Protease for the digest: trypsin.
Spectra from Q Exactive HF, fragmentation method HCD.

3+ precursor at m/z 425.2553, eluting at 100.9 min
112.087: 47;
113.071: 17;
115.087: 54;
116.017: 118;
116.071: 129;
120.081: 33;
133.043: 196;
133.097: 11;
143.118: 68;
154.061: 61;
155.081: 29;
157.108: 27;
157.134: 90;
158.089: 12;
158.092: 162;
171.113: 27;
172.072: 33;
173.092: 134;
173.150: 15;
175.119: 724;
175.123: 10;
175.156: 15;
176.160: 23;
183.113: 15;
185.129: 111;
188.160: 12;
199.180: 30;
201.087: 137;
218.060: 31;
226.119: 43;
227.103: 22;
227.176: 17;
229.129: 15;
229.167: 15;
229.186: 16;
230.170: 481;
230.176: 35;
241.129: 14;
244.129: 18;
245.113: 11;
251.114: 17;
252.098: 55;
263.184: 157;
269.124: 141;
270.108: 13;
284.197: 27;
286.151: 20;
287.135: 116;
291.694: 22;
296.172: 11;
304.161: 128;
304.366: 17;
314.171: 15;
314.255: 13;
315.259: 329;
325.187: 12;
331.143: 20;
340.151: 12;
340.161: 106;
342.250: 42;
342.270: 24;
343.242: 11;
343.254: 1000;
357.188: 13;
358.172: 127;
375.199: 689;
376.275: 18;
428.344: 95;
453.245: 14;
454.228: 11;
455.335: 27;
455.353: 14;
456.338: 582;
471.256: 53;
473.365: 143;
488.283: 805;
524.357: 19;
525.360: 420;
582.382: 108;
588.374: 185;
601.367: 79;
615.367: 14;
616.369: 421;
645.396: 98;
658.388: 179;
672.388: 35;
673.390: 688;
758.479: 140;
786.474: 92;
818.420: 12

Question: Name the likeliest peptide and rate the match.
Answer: (+229.16)-LLC(+57.02)GLLAER (99%)

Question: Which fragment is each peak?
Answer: 175.119: y1, 304.161: y2, 375.199: y3, 488.283: y4, 601.367: y5, 658.388: y6, 818.420: y7, 343.254: b1, 456.338: b2, 616.369: b3, 673.390: b4, 786.474: b5, 157.108: y1-H2O, 158.092: y1-NH3, 286.151: y2-H2O, 287.135: y2-NH3, 357.188: y3-H2O, 358.172: y3-NH3, 471.256: y4-NH3, 315.259: a1, 428.344: a2, 588.374: a3, 645.396: a4, 758.479: a5, 143.118: internal GL-CO, 157.134: internal LA-CO, 171.113: internal GL, 173.092: internal AE-CO, 185.129: internal LA, 199.180: internal LL-CO, 201.087: internal AE, 218.060: internal C(+57.02)G, 227.176: internal LL, 284.197: internal GLL, 314.171: internal LAE, 331.143: internal LC(+57.02)G, 112.087: immonium R-NH3, 133.043: immonium C(cam), 230.170: intact tag

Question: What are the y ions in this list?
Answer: y1, y2, y3, y4, y5, y6 and y7.

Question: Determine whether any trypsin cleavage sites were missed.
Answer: No missed sites.

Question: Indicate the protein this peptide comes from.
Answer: Macrophage migration inhibitory factor (MIF, P14174), residues 79 to 87.

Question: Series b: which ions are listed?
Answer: b1, b2, b3, b4 and b5.